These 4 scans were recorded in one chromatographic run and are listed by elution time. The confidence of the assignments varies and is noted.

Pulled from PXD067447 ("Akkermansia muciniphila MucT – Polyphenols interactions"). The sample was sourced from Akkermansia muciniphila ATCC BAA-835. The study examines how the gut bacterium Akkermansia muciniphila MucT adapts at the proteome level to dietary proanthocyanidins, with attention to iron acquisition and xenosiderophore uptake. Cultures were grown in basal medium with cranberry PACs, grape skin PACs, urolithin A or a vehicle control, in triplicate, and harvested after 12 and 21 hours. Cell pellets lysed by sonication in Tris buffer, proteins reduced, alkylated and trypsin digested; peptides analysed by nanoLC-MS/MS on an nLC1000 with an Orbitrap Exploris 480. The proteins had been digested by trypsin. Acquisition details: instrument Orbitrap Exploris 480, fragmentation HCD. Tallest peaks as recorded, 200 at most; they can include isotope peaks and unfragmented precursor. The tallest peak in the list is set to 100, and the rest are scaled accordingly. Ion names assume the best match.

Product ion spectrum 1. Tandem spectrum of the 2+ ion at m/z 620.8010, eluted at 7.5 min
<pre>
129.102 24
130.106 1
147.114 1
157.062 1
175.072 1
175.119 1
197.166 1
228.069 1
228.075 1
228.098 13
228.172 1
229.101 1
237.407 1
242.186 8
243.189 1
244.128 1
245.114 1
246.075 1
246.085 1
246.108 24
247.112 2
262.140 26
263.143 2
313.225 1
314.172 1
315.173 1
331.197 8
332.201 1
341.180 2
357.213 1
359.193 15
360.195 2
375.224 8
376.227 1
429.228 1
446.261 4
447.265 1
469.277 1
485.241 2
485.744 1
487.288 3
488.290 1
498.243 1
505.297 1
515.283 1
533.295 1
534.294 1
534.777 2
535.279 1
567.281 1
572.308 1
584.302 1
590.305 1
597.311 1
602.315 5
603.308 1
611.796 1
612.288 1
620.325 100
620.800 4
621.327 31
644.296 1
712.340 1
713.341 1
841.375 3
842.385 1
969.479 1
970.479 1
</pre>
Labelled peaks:
175.119  y1 +R
498.243  y4 +GHE
597.311  y5 +V
712.340  y6 +D
841.375  y7 +E
969.479  y8 +K
485.241  y8^2
534.777  y9^2 +V
644.296  b6
244.128  a3
611.796  precursor-H2O^2
612.288  precursor-NH3^2
620.800  precursor^2
485.744  y8^2 isotope
535.279  y9^2 isotope
713.341  y6 isotope
842.385  y7 isotope
970.479  y8 isotope
Leading candidate: GDVKEDVGHER
P(correct): 90%

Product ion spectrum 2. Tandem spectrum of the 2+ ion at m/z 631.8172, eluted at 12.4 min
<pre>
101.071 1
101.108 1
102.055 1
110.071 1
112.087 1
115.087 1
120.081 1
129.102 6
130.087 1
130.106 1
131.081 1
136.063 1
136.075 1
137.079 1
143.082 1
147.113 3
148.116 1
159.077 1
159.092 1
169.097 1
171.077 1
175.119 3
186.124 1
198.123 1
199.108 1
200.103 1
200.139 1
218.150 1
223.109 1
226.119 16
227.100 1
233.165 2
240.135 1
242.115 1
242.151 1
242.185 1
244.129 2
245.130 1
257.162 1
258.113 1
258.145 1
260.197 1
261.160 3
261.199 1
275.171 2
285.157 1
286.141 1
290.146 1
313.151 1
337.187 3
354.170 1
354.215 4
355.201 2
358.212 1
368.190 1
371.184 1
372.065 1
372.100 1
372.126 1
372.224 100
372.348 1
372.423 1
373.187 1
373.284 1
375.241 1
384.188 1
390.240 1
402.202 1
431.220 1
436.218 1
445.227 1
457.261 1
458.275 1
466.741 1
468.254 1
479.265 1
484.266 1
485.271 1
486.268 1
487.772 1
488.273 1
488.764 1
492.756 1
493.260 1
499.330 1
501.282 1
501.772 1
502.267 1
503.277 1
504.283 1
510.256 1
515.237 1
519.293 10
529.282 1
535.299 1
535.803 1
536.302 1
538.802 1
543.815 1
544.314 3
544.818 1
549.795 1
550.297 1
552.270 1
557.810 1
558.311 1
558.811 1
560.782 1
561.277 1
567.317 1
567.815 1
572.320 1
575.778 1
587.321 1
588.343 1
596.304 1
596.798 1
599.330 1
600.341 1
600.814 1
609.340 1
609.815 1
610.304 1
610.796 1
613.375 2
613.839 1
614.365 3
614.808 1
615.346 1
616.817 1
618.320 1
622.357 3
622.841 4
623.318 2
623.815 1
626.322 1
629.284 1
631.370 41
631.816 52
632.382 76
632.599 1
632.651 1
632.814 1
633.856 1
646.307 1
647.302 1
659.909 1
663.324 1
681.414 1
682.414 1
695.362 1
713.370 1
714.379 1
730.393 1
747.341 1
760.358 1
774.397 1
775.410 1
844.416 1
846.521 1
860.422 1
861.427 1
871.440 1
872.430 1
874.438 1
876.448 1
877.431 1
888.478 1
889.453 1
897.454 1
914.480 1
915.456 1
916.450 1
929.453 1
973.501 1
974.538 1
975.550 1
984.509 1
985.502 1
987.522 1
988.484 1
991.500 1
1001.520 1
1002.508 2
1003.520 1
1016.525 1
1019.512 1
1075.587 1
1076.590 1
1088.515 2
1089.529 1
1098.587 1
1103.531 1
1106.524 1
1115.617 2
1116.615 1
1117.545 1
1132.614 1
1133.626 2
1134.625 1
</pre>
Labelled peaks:
175.119  y1 +R
290.146  y2 +D
503.277  y4 +GR
730.393  y6 +NL
861.427  y7 +M
431.220  y7^2
466.741  y8^2 +A
1019.512  y9 +S
510.256  y9^2
560.782  y10^2 +T
596.304  y11^2 +A
143.082  b2 +AA
244.129  b3 +T
402.202  b5 +SA
760.358  b8 +MNL
973.501  b10 +GR
1088.515  b11 +D
599.330  y5-NH3
713.370  y6-NH3
844.416  y7-NH3
914.480  y8-H2O
915.456  y8-NH3
1103.531  y10-NH3
552.270  y10-NH3^2
226.119  b3-H2O
313.151  b4-H2O
384.188  b5-H2O
515.237  b6-H2O
115.087  a2
631.816  precursor^2
112.087  immonium R-NH3
245.130  b3 isotope
714.379  y6-NH3 isotope
Leading candidate: AATSAMNLGRDR
P(correct): 60%

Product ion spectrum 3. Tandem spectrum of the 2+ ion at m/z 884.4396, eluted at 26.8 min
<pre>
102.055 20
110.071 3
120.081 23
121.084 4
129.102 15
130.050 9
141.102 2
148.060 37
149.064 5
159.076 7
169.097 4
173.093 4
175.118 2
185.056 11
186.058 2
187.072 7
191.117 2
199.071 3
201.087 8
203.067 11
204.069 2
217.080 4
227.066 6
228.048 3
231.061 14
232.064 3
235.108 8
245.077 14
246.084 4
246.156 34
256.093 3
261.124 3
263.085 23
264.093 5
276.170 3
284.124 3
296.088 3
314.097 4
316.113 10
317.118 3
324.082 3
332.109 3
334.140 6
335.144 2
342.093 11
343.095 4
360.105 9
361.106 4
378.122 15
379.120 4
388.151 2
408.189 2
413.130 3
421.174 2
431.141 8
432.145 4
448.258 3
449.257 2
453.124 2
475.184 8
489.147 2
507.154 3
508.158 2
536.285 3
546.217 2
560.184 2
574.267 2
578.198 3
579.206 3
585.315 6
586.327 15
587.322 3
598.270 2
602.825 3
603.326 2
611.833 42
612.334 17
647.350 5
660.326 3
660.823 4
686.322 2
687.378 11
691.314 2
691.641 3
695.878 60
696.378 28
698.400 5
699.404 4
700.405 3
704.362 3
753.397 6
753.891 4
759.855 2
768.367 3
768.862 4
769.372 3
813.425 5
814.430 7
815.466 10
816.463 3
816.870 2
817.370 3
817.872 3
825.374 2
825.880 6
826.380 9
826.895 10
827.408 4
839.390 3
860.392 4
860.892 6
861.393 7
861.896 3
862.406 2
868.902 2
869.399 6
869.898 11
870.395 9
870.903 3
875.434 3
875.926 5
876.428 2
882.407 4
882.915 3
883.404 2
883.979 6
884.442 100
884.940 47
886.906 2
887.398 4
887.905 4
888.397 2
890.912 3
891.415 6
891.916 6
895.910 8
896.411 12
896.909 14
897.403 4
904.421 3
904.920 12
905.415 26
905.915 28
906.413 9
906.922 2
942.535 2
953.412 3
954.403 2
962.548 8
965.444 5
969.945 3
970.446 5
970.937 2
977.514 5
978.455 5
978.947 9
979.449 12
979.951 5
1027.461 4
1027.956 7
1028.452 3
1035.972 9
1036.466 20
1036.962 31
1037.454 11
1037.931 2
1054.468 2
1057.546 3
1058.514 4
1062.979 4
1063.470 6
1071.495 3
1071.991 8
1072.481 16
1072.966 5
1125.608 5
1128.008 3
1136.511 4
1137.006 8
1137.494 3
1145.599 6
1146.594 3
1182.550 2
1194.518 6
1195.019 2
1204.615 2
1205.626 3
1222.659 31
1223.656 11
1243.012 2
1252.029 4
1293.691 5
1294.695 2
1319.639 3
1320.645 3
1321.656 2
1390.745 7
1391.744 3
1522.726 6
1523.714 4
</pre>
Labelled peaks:
175.118  y1 +R
246.156  y2 +A
586.327  y5 +PKD
687.378  y6 +T
815.466  y7 +K
962.548  y8 +F
1125.608  y9 +Y
1222.659  y10 +P
611.833  y10^2
1293.691  y11 +A
647.350  y11^2
1390.745  y12 +P
695.878  y12^2
753.397  y13^2 +D
378.122  b3 +DFD
475.184  b4 +P
546.217  b5 +A
953.412  b8 +PYF
1182.550  b10 +KT
704.362  b12^2 +PK
1522.726  b13 +D
1205.626  y10-NH3
602.825  y10-H2O^2
1063.470  b9-H2O
235.108  a2
875.434  precursor-H2O^2
875.926  precursor-NH3^2
884.442  precursor^2
284.124  int(DPA)
408.189  int(PYF)
536.285  int(PYFK)
120.081  immonium F
121.084  immonium F isotope
603.326  y10-H2O^2 isotope
612.334  y10^2 isotope
696.378  y12^2 isotope
816.463  y7 isotope
876.428  precursor-NH3^2 isotope
884.940  precursor^2 isotope
1223.656  y10 isotope
1294.695  y11 isotope
1391.744  y12 isotope
Leading candidate: DFDPAPYFKTPKDAR
P(correct): 99%
Another precursor seems to contribute: KFTAHLDKDFDSEDSAFDAEDDE (3+), giving y1 148.060, b2 276.170, b4 448.258, y4 507.154, y5 578.198, b5 585.315, b6 698.400, b7 813.425

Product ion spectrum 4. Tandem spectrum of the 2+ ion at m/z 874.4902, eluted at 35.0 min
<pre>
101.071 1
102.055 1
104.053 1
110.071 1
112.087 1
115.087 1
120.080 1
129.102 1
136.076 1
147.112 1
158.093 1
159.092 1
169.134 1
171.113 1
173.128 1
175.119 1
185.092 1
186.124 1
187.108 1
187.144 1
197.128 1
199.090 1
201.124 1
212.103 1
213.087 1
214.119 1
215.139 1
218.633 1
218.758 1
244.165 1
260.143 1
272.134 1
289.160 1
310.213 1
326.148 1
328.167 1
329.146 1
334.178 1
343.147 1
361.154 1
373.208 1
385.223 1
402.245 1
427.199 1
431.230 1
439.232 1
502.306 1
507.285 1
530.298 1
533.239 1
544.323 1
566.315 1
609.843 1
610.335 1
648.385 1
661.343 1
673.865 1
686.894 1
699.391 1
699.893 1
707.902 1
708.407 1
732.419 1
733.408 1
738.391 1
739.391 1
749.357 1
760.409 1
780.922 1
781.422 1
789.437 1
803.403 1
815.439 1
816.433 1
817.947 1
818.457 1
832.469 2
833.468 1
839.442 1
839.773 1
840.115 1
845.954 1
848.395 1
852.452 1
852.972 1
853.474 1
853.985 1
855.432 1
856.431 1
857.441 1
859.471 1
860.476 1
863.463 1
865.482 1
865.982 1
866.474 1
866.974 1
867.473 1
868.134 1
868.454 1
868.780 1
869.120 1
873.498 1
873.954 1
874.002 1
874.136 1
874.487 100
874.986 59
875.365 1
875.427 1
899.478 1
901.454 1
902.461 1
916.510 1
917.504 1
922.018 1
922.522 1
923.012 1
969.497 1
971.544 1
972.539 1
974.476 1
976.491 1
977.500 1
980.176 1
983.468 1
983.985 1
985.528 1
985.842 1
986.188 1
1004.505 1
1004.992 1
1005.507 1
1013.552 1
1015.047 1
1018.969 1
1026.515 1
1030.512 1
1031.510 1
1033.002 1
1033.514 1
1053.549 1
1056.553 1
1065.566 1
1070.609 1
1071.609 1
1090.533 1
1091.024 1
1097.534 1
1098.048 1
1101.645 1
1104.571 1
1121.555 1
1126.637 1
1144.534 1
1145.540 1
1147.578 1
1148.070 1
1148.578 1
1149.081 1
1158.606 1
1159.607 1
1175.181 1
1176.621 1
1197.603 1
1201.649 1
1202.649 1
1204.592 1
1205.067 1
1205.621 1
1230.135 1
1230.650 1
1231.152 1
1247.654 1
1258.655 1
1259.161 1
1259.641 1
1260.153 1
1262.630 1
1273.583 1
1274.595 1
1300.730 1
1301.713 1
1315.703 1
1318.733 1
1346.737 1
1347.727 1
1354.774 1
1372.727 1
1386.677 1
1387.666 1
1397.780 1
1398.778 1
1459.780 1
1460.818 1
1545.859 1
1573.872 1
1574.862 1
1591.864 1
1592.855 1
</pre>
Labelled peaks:
175.119  y1 +R
289.160  y3 +GG
402.245  y4 +L
648.385  y6 +FV
832.469  y8 +PS
544.323  y10^2 +VR
609.843  y11^2 +M
707.902  y13^2 +PV
789.437  y14^2 +Y
817.947  y15^2 +G
171.113  b2 +IG
334.178  b3 +Y
431.230  b4 +P
530.298  b5 +V
661.343  b6 +M
760.409  b7 +V
916.510  b8 +R
1013.552  b9 +P
507.285  b9^2
1247.654  b11 +SF
1346.737  b12 +V
673.865  b12^2
1573.872  b15 +LGG
158.093  y1-NH3
272.134  y3-NH3
385.223  y4-NH3
815.439  y8-NH3
971.544  y9-NH3
1070.609  y10-NH3
1201.649  y11-NH3
1300.730  y12-NH3
1397.780  y13-NH3
699.391  y13-NH3^2
780.922  y14-NH3^2
899.478  b8-NH3
502.306  a5
1318.733  a12
1545.859  a15
865.482  precursor-H2O^2
865.982  precursor-NH3^2
874.487  precursor^2
169.134  int(PV-CO)
185.092  int(PS)
197.128  int(PV)
328.167  int(PVM)
104.053  immonium M
112.087  immonium R-NH3
120.080  immonium F
136.076  immonium Y
699.893  y13-NH3^2 isotope
708.407  y13^2 isotope
781.422  y14-NH3^2 isotope
833.468  y8 isotope
874.986  precursor^2 isotope
1071.609  y10-NH3 isotope
1202.649  y11-NH3 isotope
1398.778  y13-NH3 isotope
1574.862  b15 isotope
Leading candidate: IGYPVMVRPSFVLGGR
P(correct): 99%